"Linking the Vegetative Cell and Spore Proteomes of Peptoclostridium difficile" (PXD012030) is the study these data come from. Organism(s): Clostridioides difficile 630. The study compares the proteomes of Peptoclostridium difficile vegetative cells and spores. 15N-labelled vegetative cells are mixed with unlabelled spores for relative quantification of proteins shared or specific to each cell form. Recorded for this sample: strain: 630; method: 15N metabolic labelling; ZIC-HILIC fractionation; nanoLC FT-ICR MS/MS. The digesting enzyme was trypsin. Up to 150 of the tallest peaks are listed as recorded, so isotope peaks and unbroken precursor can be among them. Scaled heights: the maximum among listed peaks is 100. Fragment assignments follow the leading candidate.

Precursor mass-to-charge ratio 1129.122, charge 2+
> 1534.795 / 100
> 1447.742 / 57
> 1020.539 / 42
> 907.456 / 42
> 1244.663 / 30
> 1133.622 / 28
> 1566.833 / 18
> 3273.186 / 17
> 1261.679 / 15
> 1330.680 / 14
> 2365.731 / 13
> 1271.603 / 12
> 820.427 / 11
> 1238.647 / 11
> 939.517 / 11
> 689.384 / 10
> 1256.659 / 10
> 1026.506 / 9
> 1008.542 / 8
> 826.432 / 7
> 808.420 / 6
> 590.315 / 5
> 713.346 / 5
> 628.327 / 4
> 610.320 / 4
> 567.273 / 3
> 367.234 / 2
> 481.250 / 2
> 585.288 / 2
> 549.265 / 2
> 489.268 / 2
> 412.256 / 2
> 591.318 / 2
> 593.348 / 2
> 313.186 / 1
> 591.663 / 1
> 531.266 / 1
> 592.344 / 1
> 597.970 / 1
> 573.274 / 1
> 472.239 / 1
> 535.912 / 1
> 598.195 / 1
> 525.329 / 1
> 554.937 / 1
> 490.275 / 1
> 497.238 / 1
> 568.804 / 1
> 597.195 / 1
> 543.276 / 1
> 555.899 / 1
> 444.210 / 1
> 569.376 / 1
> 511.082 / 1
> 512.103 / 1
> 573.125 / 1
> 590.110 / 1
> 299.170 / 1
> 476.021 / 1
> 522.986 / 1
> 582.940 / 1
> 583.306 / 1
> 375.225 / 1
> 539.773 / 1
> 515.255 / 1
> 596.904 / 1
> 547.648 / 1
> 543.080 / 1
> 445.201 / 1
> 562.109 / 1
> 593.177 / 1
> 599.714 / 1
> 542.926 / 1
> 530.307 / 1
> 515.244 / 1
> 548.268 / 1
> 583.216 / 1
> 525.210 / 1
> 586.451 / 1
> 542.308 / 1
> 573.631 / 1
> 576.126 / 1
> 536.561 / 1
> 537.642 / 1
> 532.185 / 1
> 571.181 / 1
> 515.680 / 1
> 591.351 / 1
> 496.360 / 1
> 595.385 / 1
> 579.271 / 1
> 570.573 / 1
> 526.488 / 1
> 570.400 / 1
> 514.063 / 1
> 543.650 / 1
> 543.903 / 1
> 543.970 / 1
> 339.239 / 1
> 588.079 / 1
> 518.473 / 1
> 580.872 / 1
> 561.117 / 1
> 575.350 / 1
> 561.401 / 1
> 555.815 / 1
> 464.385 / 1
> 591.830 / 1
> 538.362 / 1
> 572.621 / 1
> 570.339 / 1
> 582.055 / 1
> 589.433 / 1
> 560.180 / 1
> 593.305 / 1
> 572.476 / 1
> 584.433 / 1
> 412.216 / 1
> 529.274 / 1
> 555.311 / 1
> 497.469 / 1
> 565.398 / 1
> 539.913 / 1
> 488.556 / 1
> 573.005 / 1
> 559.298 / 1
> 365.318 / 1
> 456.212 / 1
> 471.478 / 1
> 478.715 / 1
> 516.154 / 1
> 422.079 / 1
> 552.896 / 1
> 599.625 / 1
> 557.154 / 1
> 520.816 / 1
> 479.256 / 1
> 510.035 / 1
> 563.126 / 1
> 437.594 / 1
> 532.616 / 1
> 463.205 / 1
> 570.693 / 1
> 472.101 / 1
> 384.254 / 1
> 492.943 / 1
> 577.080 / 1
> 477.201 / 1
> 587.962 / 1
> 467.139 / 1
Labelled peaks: y3 at 375.225, y4 at 489.268, y5 at 590.315, y6 at 689.384, y7 at 820.427, y8 at 907.456, y9 at 1020.539, y10 at 1133.622, y11 at 1261.679, y13 at 1447.742, y14 at 1534.795, b4 at 299.170, b5 at 412.256, y4-17 at 472.239, y11-17 at 1244.663, b7-18 at 592.344, GAAI internal at 313.186, TNID internal at 444.210, PTLSGE internal at 585.288, y4 iso1 at 490.275, y5 iso1 at 591.318
Peptide matches: {"VGAAIPTLSGEQILSMVTNIDK": 0.90}
Explained intensity: 62%; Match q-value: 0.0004; Source protein: asparaginase (ansB, Q182K2); Location: 24-45; Organism: Clostridioides difficile; Precursor neutral mass: 2256.229 Da